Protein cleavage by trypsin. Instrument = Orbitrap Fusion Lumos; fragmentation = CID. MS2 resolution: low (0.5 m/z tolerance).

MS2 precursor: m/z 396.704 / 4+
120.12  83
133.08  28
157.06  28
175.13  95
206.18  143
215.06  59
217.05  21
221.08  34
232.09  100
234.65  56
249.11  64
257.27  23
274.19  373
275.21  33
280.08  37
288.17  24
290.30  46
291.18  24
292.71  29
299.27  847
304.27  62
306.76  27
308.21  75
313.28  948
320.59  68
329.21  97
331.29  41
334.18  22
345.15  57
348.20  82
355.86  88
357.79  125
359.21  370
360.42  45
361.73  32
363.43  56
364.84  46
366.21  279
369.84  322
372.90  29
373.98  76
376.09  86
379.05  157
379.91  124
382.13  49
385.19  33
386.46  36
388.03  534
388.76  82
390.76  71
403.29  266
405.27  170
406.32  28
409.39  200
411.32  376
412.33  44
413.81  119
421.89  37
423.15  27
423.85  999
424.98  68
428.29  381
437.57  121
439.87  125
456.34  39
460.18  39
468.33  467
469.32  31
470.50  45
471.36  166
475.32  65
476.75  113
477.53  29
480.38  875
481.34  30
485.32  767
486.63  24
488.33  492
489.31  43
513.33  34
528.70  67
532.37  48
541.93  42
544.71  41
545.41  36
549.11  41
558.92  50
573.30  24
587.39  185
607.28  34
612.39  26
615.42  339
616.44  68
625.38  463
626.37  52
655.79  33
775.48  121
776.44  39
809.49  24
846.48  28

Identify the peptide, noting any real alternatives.
[TMT6plex]-EEHLAC[Carbamidomethyl]FGHVR, 0.99

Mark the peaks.
120.12 immonium F
175.13 y1
206.18 y3²⁺ or y5³⁺
257.27 y2-NH3
274.19 y2
308.21 y5²⁺
313.28 b3²⁺
331.29 a1
359.21 b1
366.21 y9³⁺
369.84 b4²⁺
388.03 y6²⁺
405.27 b5²⁺
409.39 y10³⁺
411.32 y3
412.33 y3 13C
423.85 y7²⁺
468.33 y4
469.32 y4 13C
480.38 y8²⁺
485.32 b6²⁺
488.33 b2
489.31 b2 13C
587.39 b8²⁺
615.42 y5
616.44 y5 13C
625.38 b3
626.37 b3 13C
775.48 y6
776.44 y6 13C
809.49 b5
846.48 y7

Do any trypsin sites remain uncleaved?
Missed sites: 0.

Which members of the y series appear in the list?
y1, y2, y3, y4, y5, y6, y7, y8, y9 and y10.